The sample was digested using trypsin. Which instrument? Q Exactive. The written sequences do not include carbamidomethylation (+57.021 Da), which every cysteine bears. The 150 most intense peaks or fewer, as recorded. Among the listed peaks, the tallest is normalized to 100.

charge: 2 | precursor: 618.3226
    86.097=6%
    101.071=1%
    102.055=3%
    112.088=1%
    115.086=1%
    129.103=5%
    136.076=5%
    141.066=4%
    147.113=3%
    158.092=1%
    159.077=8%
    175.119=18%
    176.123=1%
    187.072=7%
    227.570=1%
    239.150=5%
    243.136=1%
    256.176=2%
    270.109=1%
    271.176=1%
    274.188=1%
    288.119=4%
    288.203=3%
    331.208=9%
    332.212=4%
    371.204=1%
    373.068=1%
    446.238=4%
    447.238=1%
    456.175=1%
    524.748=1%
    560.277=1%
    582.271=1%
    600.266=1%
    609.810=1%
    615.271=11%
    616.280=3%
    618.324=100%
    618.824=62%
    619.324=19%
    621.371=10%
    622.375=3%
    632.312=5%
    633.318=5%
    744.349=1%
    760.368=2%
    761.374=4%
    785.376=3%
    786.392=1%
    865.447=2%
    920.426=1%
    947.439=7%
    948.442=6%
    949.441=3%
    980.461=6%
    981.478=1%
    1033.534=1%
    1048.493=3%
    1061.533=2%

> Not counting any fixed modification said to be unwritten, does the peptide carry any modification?
No.

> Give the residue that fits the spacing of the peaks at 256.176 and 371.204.
They sit 115.028 apart, and that matches aspartate (D) (residue mass 115.027).

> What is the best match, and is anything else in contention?
1. VRDEDVAYLR (0.99)

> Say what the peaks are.
86.097 immonium L/I, 102.055 immonium E, 112.088 immonium R-NH3, 136.076 immonium Y, 158.092 y1-NH3, 175.119 y1, 176.123 y1 isotope, 239.150 b2-NH3, 256.176 b2, 271.176 y2-NH3, 288.203 y2, 371.204 b3, 560.277 y9-NH3(2+), 609.810 parent-NH3(2+), 615.271 b5, 616.280 b5 isotope, 618.324 parent(2+), 618.824 parent(2+) isotope, 619.324 parent(2+) 2nd isotope, 621.371 y5, 622.375 y5 isotope, 785.376 b7, 865.447 y7, 980.461 y8, 1033.534 a9, 1061.533 b9
Probably mixed in: GETGEQWDGVR [z=2] - 187.072 b2, 274.188 y2, 288.119 b3, 331.208 y3, 446.238 y4, 632.312 y5, 760.368 y6